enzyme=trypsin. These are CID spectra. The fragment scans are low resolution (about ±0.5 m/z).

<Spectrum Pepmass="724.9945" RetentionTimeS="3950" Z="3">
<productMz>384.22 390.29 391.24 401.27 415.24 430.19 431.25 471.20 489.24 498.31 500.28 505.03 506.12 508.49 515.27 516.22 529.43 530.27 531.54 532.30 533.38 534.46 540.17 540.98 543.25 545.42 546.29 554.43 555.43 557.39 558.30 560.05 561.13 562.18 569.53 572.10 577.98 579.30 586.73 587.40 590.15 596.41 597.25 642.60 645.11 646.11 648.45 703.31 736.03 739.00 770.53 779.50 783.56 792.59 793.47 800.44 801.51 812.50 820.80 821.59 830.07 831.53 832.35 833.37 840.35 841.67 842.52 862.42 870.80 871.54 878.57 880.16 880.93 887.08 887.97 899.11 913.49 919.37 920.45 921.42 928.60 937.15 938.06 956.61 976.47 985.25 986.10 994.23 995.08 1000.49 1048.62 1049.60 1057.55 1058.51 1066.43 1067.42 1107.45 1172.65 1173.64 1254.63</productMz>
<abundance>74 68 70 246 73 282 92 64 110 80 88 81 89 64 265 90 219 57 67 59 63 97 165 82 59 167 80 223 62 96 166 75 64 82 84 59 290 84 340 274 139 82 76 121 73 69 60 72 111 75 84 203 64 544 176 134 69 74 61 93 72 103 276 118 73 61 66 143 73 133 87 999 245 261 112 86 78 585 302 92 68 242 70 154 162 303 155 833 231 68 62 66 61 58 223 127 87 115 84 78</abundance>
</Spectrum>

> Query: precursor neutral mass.
It comes to 2171.962 Da, via (m/z − 1.00728) × 3.

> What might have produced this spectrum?
SVNNPGQHC(cam)LFSESTNPER (firm, 99%)

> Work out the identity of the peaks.
y15 2+: 880.16
y17 2+: 994.23
y8: 919.37
y8 isotope: 920.45
y7: 832.35
y4: 515.27
b16 2+: 887.08
y3: 401.27
y16 2+: 937.15
b10 2+: 554.43
y9: 1066.43
b14 2+: 779.50
y9 isotope: 1067.42
y7 isotope: 833.37
b13 2+: 736.03
y14 2+: 831.53
y4 isotope: 516.22
b10: 1107.45
b11: 1254.63
y12 2+: 739.00
b4: 415.24
y6: 703.31
b15 2+: 830.07

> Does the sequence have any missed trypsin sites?
No.

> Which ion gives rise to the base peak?
Peak at m/z 880.16, assigned y15 2+: the last 15 residues (PGQHCLFSESTNPER), charge 2+.

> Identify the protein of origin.
Sugar fermentation stimulation protein homolog (sfsA, P61662, Bdellovibrio bacteriovorus), residues 42 to 60.

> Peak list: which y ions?
y3, y4, y6, y7, y8, y9, y12, y14, y15, y16 and y17.